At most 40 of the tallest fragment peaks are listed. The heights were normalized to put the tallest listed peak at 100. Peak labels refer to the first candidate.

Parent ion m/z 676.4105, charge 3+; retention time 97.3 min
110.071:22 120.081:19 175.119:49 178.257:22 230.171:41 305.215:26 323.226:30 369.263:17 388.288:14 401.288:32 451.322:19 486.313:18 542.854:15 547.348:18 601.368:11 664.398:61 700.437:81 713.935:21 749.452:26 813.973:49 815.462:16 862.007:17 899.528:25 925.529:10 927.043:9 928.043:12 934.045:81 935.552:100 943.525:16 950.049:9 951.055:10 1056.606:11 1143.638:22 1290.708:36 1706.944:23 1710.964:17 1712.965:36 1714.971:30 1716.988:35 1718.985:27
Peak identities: y1+ +R 175.119 | y3+ +LL 401.288 | y5+ +AE 601.368 | y6+ +V 700.437 | y7+ +D 815.462 | y8+ +Q 943.525 | y9+ +L 1056.606 | y10+ +S 1143.638 | y11+ +F 1290.708 | b1++ +(tmtpro)-K(tmtpro) 369.263 | b3++ +FS 486.313 | b4++ +L 542.854 | b6++ +QD 664.398 | b7++ +V 713.935 | b8++ +A 749.452 | b9++ +E 813.973 | b10-NH3++ 862.007 | imm. F 120.081 | cleaved tag 305.215
Assignment: (tmtpro)-K(tmtpro)FSLQDVAELLR, very high
PTMs: a TMTpro tag on the N-terminus and a TMTpro tag on K1
Chemical formula: C80[13C]14H157N19[15N]4O25
Precursor mass error: +1.2 ppm
Bonds covered: 10 of 11
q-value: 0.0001
Species: Mus musculus
Observed mass: 2026.210 Da

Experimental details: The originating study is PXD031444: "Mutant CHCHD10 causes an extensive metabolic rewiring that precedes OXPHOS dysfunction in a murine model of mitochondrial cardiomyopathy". Source species: Mus musculus. Sample conditions: material: heart. Digestion of the proteins employed trypsin. Fragmentation was carried out by HCD, with Orbitrap Fusion Lumos as the instrument.